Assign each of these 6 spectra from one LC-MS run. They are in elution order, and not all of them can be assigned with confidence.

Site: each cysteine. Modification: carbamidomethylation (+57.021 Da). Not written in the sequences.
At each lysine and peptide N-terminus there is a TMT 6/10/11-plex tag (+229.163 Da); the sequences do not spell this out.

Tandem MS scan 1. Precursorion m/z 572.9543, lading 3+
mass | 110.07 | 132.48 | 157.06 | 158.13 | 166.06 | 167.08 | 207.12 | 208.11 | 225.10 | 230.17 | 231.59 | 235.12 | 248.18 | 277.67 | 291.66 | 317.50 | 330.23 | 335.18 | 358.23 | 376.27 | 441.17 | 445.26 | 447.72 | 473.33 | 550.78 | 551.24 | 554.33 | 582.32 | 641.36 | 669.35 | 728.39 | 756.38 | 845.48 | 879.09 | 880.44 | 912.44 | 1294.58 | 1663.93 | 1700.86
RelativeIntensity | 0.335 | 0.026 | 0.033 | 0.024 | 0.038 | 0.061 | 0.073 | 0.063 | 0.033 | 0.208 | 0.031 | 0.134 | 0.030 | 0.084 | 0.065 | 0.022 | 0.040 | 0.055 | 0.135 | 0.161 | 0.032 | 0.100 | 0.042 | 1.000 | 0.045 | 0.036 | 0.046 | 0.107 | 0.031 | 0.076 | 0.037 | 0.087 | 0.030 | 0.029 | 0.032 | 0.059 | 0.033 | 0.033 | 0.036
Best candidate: QSHSSSS(ph)PHPK
ID confidence: likely, 80%
Other contenders: QSHSSS(ph)SPHPK (long shot, 15%)
Same sequence; the site is what is uncertain.
Matched peaks (best match): [(376.27, "y1+"), (473.33, "y2+"), (358.23, "b1+"), (445.26, "b2+"), (582.32, "b3+"), (291.66, "b3++"), (669.35, "b4+"), (335.18, "b4++"), (756.38, "b5+"), (912.44, "b7-H3PO4+"), (330.23, "a1+"), (554.33, "a3+"), (641.36, "a4+"), (728.39, "a5+"), (207.12, "internal PH-CO"), (225.10, "internal SH"), (235.12, "internal PH"), (110.07, "immonium H"), (230.17, "tag ion")]

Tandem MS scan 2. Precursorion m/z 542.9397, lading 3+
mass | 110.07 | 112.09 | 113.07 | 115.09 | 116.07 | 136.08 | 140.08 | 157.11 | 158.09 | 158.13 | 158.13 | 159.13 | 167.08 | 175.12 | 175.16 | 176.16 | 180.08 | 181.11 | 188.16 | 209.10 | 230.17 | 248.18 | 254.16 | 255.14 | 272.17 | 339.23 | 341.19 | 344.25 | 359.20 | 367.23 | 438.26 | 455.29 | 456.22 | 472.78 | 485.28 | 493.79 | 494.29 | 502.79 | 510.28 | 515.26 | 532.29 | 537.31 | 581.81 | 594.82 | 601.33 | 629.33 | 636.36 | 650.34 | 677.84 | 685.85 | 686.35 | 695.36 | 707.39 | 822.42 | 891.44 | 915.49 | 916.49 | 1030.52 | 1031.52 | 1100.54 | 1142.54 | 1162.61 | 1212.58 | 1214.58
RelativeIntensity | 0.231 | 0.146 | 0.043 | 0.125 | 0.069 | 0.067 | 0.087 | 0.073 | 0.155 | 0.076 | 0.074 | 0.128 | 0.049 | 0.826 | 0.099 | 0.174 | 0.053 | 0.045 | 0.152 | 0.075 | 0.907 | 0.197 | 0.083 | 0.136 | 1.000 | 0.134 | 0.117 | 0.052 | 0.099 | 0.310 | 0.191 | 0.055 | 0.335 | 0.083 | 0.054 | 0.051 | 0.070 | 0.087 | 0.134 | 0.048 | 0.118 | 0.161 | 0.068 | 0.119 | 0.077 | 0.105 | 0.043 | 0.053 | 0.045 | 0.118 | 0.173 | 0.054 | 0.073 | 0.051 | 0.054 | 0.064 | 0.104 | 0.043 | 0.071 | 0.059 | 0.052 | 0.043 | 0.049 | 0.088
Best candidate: HAYKDDS(ph)PR
ID confidence: near certain, 99%
Other contenders: -
Mass error: +0.2 ppm
Matched intensity: 63%
Bonds covered: 7 of 8
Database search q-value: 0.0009
Matched peaks: [(175.12, "y1+"), (272.17, "y2+"), (367.23, "b1+"), (438.26, "b2+"), (601.33, "b3+"), (537.31, "b5++"), (594.82, "b6++"), (157.11, "y1-H2O+"), (158.09, "y1-NH3+"), (254.16, "y2-H2O+"), (255.14, "y2-NH3+"), (341.19, "y3-H3PO4+"), (456.22, "y4-H3PO4+"), (1162.61, "y8-H3PO4+"), (581.81, "y8-H3PO4++"), (629.33, "b7-H3PO4++"), (339.23, "a1+"), (510.28, "precursor-H3PO4+++"), (636.36, "internal YKD"), (707.39, "internal AYKD"), (110.07, "immonium H"), (112.09, "immonium R-NH3"), (136.08, "immonium Y"), (230.17, "tag ion")]

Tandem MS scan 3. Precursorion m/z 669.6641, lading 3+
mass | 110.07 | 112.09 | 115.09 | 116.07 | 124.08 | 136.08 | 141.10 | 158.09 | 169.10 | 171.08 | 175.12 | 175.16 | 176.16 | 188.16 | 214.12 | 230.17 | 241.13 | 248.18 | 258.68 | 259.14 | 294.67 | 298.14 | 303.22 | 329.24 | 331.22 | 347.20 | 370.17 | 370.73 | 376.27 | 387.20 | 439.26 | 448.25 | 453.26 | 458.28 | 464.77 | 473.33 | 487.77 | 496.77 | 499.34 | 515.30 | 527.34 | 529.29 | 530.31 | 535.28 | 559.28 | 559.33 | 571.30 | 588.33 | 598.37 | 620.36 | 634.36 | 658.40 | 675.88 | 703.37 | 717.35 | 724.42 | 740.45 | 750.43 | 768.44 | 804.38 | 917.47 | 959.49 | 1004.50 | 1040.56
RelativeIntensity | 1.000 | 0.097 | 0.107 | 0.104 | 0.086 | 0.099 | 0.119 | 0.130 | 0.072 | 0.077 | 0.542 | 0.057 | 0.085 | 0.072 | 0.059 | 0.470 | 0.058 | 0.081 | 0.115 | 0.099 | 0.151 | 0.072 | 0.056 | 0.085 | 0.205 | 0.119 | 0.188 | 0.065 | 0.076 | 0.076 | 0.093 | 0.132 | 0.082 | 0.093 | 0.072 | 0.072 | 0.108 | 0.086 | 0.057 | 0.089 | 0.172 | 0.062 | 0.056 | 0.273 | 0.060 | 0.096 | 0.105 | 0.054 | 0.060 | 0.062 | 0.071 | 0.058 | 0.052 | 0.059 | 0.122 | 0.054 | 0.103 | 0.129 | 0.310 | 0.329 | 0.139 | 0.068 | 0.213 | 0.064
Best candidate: TPVAS(ph)THSISSAATPDR
ID confidence: toss-up, 50%
Other contenders: TPVAST(ph)HSISSAATPDR (toss-up, 50%)
Same sequence; the site is what is uncertain.
Matched peaks (best match): [(175.12, "y1+"), (387.20, "y3+"), (559.28, "y5+"), (717.35, "y7+"), (804.38, "y8+"), (917.47, "y9+"), (1004.50, "y10+"), (331.22, "b1+"), (527.34, "b3+"), (598.37, "b4+"), (158.09, "y1-NH3+"), (370.17, "y3-NH3+"), (768.44, "b6-H3PO4+"), (453.26, "b7-H3PO4++"), (496.77, "b8-H3PO4++"), (303.22, "a1+"), (499.34, "a3+"), (110.07, "immonium H"), (112.09, "immonium R-NH3"), (230.17, "tag ion")]

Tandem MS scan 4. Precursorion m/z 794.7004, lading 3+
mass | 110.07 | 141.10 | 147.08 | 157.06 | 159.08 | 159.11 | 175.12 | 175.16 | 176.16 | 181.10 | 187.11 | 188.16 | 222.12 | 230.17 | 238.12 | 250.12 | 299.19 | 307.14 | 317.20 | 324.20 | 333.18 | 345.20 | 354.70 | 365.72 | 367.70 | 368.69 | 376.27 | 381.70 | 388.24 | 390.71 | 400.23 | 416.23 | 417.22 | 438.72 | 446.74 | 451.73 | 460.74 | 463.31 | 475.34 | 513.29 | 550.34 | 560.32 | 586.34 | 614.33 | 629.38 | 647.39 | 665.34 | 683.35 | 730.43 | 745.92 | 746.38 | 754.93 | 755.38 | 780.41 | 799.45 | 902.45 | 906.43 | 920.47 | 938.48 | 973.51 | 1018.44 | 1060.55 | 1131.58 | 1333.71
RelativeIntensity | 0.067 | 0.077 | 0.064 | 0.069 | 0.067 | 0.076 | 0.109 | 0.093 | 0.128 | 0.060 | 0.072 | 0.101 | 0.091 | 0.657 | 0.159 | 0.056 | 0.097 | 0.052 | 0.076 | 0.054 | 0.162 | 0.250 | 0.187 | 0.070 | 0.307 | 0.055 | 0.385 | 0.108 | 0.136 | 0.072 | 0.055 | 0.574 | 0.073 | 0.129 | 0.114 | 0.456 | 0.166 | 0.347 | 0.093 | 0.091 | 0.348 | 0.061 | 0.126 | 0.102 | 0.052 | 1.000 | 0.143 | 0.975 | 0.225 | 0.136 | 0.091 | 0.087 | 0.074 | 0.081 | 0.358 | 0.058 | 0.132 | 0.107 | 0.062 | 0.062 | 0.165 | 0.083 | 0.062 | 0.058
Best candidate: DAPTS(ph)PASVASSSST(ph)PSSK
ID confidence: very likely, 85%
Other contenders: -
Mass error: -0.5 ppm
Matched intensity: 56%
Bonds covered: 8 of 18
Matched peaks: [(376.27, "y1+"), (463.31, "y2+"), (550.34, "y3+"), (647.39, "y4+"), (324.20, "y4++"), (345.20, "b1+"), (416.23, "b2+"), (513.29, "b3+"), (614.33, "b4+"), (629.38, "y4-H2O+"), (730.43, "y5-H3PO4+"), (365.72, "y5-H3PO4++"), (683.35, "b5-H3PO4+"), (780.41, "b6-H3PO4+"), (938.48, "b8-H3PO4+"), (1018.44, "b8-H2O+"), (317.20, "a1+"), (388.24, "a2+"), (586.34, "a4+"), (159.08, "internal AS"), (159.11, "internal SV-CO"), (187.11, "internal SV"), (230.17, "tag ion")]

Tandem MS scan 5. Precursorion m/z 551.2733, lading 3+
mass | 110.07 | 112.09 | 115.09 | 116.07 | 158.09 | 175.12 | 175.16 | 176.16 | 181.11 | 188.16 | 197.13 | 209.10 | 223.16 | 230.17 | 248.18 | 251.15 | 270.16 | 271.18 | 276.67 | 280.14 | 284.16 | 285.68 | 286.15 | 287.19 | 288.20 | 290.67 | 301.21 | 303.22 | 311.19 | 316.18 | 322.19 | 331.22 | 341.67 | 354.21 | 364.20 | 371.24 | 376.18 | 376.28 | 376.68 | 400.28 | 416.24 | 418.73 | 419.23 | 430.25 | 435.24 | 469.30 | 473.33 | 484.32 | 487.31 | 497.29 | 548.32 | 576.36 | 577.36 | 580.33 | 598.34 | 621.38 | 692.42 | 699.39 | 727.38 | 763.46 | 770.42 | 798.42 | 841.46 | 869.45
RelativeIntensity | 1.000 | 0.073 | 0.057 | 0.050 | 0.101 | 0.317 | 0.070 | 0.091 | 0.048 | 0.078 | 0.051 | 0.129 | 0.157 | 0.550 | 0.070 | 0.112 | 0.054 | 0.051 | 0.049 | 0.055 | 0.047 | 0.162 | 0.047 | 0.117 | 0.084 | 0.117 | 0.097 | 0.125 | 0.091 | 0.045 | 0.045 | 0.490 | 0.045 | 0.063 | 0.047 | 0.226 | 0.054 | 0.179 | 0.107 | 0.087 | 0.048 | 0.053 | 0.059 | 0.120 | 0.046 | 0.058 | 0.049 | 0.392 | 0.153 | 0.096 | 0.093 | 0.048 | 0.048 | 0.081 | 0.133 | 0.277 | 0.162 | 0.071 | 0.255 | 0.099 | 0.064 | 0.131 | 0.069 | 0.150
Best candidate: TPS(ph)TEAAHIM(ox)LR
ID confidence: toss-up, 60%
Other contenders: TPST(ph)EAAHIM(ox)LR (toss-up, 40%)
Same sequence; the site is what is uncertain.
Matched peaks (best match): [(175.12, "y1+"), (288.20, "y2+"), (435.24, "y3+"), (548.32, "y4+"), (331.22, "b1+"), (158.09, "y1-NH3+"), (271.18, "y2-NH3+"), (371.24, "y3-CH4SO+"), (484.32, "y4-CH4SO+"), (621.38, "y5-CH4SO+"), (692.42, "y6-CH4SO+"), (763.46, "y7-CH4SO+"), (497.29, "b3-H3PO4+"), (598.34, "b4-H3PO4+"), (727.38, "b5-H3PO4+"), (798.42, "b6-H3PO4+"), (869.45, "b7-H3PO4+"), (303.22, "a1+"), (400.28, "a2+"), (280.14, "internal AAH"), (322.19, "internal AHI"), (110.07, "immonium H"), (112.09, "immonium R-NH3"), (230.17, "tag ion")]

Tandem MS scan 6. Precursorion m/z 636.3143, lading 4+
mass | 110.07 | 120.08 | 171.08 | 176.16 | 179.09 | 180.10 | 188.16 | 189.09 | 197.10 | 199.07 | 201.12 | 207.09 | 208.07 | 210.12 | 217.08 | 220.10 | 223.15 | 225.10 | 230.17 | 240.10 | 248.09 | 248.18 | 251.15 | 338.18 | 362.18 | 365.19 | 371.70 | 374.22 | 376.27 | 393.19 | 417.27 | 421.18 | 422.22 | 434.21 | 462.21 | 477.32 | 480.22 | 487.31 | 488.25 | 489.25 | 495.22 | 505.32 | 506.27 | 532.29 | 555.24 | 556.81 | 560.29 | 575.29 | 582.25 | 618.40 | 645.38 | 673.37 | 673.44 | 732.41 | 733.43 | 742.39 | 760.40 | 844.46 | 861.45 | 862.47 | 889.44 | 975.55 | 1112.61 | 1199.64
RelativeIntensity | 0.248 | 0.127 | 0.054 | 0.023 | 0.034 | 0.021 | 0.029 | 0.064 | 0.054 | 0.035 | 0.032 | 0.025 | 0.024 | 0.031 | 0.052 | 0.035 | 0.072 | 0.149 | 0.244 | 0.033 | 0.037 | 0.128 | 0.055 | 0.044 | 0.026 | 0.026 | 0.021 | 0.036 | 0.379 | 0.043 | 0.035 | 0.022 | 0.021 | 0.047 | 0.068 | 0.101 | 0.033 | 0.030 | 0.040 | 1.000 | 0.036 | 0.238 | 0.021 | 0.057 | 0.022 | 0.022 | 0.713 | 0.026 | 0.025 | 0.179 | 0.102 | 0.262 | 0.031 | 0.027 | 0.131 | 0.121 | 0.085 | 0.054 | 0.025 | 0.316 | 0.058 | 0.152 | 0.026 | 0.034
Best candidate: GSDALSETS(ph)SVSHIEDLEK
ID confidence: long shot, 35%
Other contenders: GSDALSETSS(ph)VSHIEDLEK (long shot, 30%); GSDALSET(ph)SSVSHIEDLEK (long shot, 30%)
Same sequence; the site is what is uncertain.
Matched peaks (best match): [(376.27, "y1+"), (505.32, "y2+"), (618.40, "y3+"), (733.43, "y4+"), (862.47, "y5+"), (975.55, "y6+"), (1112.61, "y7+"), (556.81, "y7++"), (1199.64, "y8+"), (374.22, "b2+"), (489.25, "b3+"), (560.29, "b4+"), (673.37, "b5+"), (760.40, "b6+"), (889.44, "b7+"), (487.31, "y2-H2O+"), (844.46, "y5-H2O+"), (742.39, "b6-H2O+"), (532.29, "a4+"), (645.38, "a5+"), (732.41, "a6+"), (861.45, "a7+"), (189.09, "internal SE-CO"), (197.10, "internal SH-CO"), (199.07, "internal SE-H2O"), (201.12, "internal LS"), (207.09, "internal SH-H2O"), (217.08, "internal SE"), (223.15, "internal HI-CO"), (225.10, "internal SH"), (251.15, "internal HI"), (338.18, "internal SHI"), (495.22, "internal HIED"), (110.07, "immonium H"), (230.17, "tag ion")]

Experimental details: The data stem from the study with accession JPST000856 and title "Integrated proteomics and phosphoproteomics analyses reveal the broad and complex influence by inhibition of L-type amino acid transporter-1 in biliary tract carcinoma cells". Material from Homo sapiens was analysed. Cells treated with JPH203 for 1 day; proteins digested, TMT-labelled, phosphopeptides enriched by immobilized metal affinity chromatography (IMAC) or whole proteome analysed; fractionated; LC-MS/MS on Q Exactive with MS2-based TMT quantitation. The sample: strain: KKU-100; material: biliary tract cancer cells; extract: IMAC phosphopeptide enrichment. Proteins were digested with trypsin. Spectra were acquired on Q Exactive.